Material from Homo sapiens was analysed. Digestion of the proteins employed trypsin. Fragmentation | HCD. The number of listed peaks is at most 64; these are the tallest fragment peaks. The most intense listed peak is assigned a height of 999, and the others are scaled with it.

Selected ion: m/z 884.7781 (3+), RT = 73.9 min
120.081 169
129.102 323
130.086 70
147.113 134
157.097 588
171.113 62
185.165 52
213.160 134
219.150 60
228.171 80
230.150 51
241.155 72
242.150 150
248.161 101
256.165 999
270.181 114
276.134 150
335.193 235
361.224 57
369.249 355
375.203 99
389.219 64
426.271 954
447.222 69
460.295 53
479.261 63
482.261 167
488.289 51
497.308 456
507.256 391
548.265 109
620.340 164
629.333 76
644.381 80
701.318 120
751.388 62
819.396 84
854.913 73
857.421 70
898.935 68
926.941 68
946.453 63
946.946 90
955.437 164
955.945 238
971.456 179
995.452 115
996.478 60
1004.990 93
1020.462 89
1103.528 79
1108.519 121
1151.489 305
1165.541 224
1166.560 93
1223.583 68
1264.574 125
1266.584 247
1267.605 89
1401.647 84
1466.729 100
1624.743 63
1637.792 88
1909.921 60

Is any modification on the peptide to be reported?
Yes, the peptide bears carbamylation on the N-terminus.

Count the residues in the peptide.
Residue count: 26.

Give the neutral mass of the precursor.
2651.312 Da; that is (m/z − 1.00728) times 3.

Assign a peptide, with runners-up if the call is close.
[+43.0058]-LVLGAFVGGSAGNSLTGHNNNFFSTK [99%]

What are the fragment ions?
| m/z | ion |
|---|---|
| 256.165 | b2 |
| 426.271 | b4 |
| 157.097 | b1 |
| 497.308 | b5 |
| 369.249 | b3 |
| 129.102 | a1 |
| 1266.584 | y11 |
| 955.945 | y19^2+ 13C |
| 335.193 | y3 |
| 1165.541 | y10 |
| 971.456 | y8 |
| 120.081 | Imm-F |
| 482.261 | y4 |
| 955.437 | y19^2+ |
| 242.150 | int. LGA |
| 276.134 | int. GAF |
| 147.113 | y1 |
| 213.160 | int. VL |
| 1108.519 | y9 |
| 270.181 | int. VLG |
| 248.161 | y2 |
| 375.203 | int. GAFV |
| 1004.990 | y20^2+ |
| 819.396 | y15^2+ |
| 228.171 | a2 |
| 644.381 | b6 |
| 629.333 | y5 |
| 854.913 | y16^2+ |
| 857.421 | y7 |
| 130.086 | y1-NH3 |
| 926.941 | y18^2+ |
| 389.219 | int. LGAF |
| 171.113 | int. LG |
| 996.478 | y20-NH3^2+ |
| 185.165 | int. VL-CO |
| 230.150 | y2-H2O |

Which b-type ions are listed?
b1, b2, b3, b4, b5 and b6.

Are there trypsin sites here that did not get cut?
None.

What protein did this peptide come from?
Ficolin-1 (FCN1, O00602), residues 234 to 259.

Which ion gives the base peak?
m/z 256.165, ion b2, the first 2 residues (LV), charge 1+.